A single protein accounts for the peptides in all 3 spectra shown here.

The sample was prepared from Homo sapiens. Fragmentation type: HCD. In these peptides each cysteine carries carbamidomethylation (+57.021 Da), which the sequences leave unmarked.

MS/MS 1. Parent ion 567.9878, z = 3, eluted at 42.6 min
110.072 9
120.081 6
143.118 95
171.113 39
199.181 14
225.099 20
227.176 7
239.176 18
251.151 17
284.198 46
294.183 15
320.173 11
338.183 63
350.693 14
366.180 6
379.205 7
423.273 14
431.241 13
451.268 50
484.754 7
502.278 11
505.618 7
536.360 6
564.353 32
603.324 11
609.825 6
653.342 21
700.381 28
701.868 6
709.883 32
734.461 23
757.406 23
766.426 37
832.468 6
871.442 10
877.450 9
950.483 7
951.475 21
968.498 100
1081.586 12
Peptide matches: {"GLILSHLPNGPTAHFK": 0.99}
Peaks accounted for:
110.072 9 immonium H
120.081 6 immonium F
143.118 95 a2
171.113 39 b2
199.181 14 internal LI-CO
225.099 20 internal SH
227.176 7 internal LI
239.176 18 n/a
251.151 17 internal HL
284.198 46 b3
294.183 15 y2
320.173 11 internal LSH-H2O
338.183 63 internal LSH
350.693 14 y6^2+
366.180 6 internal PNGP
379.205 7 y7^2+
423.273 14 n/a
431.241 13 y3
451.268 50 internal ILSH
484.754 7 y9^2+
502.278 11 y4
505.618 7 n/a
536.360 6 n/a
564.353 32 n/a
603.324 11 y5
609.825 6 y11^2+
653.342 21 y12^2+
700.381 28 y6
701.868 6 n/a
709.883 32 y13^2+
734.461 23 b7
757.406 23 y7
766.426 37 y14^2+
832.468 6 n/a
871.442 10 y8
877.450 9 n/a
950.483 7 y9-H2O
951.475 21 y9-NH3
968.498 100 y9
1081.586 12 y10

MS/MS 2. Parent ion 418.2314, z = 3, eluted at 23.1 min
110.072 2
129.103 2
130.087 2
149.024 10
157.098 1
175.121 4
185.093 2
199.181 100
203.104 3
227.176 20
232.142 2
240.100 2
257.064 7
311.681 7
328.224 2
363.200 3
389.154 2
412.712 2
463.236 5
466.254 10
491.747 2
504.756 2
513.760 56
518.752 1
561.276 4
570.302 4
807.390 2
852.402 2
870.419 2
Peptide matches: {"LITTSDRPHGR": 0.99}
Peaks accounted for:
110.072 2 immonium H
129.103 2 n/a
130.087 2 n/a
149.024 10 n/a
157.098 1 n/a
175.121 4 y1
185.093 2 internal TT-H2O
199.181 100 a2
203.104 3 internal TT
227.176 20 b2
232.142 2 y2
240.100 2 n/a
257.064 7 n/a
311.681 7 y5^2+
328.224 2 b3
363.200 3 n/a
389.154 2 n/a
412.712 2 y7^2+
463.236 5 y8^2+
466.254 10 y4
491.747 2 n/a
504.756 2 y9-H2O^2+
513.760 56 y9^2+
518.752 1 n/a
561.276 4 n/a
570.302 4 y10^2+
807.390 2 y7-NH3
852.402 2 n/a
870.419 2 n/a

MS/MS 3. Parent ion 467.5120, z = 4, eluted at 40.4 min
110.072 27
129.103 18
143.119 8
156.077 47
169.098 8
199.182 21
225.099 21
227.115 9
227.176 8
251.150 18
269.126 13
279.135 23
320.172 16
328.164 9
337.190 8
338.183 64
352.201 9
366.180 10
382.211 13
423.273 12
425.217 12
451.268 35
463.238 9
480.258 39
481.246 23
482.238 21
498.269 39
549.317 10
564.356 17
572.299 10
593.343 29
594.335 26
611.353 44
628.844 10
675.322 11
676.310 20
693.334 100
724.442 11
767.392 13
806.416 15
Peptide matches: {"KTPNGLILSHLPNGPTAH": 0.99}
Peaks accounted for:
110.072 27 immonium H
129.103 18 n/a
143.119 8 n/a
156.077 47 y1
169.098 8 n/a
199.182 21 internal LI-CO
225.099 21 internal SH
227.115 9 y2
227.176 8 internal LI
251.150 18 internal HL
269.126 13 internal PNG
279.135 23 n/a
320.172 16 internal LSH-H2O
328.164 9 y3
337.190 8 n/a
338.183 64 internal LSH
352.201 9 n/a
366.180 10 internal PNGP
382.211 13 internal PNGL
423.273 12 n/a
425.217 12 y4
451.268 35 internal ILSH
463.238 9 y9-H2O^2+
480.258 39 b5-H2O
481.246 23 b5-NH3
482.238 21 y5
498.269 39 b5
549.317 10 n/a
564.356 17 n/a
572.299 10 y11^2+
593.343 29 b6-H2O
594.335 26 n/a
611.353 44 b6
628.844 10 y12^2+
675.322 11 y7-H2O
676.310 20 y7-NH3
693.334 100 y7
724.442 11 b7
767.392 13 n/a
806.416 15 y8

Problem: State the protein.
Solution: Ribosome production factor 1 (RPF1, Q9H9Y2).

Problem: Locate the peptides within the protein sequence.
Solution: LITTSDRPHGR (145-155), KTPNGLILSHLPNGPTAH (203-220), GLILSHLPNGPTAHFK (207-222).

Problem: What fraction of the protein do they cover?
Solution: 9% of the sequence (31 out of 349 residues).